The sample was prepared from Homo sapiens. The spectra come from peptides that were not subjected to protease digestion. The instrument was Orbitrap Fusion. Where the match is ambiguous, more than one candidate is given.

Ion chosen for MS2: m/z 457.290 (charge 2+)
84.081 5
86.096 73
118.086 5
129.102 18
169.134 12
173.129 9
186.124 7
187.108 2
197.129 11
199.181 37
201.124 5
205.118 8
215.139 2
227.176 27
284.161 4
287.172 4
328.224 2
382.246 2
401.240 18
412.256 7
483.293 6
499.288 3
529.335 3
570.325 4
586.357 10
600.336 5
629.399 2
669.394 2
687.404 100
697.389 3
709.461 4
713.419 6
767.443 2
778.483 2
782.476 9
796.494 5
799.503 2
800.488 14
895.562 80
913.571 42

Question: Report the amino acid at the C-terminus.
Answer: V = valine.

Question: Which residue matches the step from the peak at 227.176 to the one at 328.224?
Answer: The two peaks differ by 101.048; this matches threonine (T), residue mass 101.048.

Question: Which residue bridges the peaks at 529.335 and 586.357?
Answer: The residue matching the gap of 57.022 is glycine (G), residue mass 57.021.

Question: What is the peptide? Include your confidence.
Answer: {"ILTGKPVSV": "99%"}

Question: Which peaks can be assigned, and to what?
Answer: 687.404 = y7, 86.096 = imm. L/I, 913.571 = precursor, 199.181 = a2, 227.176 = b2, 401.240 = y4, 800.488 = y8, 169.134 = internal PV-CO, 197.129 = internal PV, 586.357 = y6, 782.476 = y8-H2O, 205.118 = y2, 412.256 = internal KPVS, 186.124 = internal GK, 84.081 = imm. K-NH3, 796.494 = b8, 118.086 = y1, 709.461 = b7, 284.161 = internal PVS, 287.172 = internal TGK, 529.335 = y5, 669.394 = y7-H2O, 328.224 = b3, 215.139 = internal LT, 187.108 = y2-H2O, 382.246 = internal GKPV, 778.483 = b8-H2O

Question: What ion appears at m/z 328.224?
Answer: That peak, m/z 328.224, is b3: the first 3 residues (ILT), charge 1+.

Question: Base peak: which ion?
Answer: The identity of the m/z 687.404 peak is y7: the last 7 residues (TGKPVSV), charge 1+.

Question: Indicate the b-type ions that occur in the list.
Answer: b2, b3, b7 and b8.

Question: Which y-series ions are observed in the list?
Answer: y1, y2, y4, y5, y6, y7 and y8.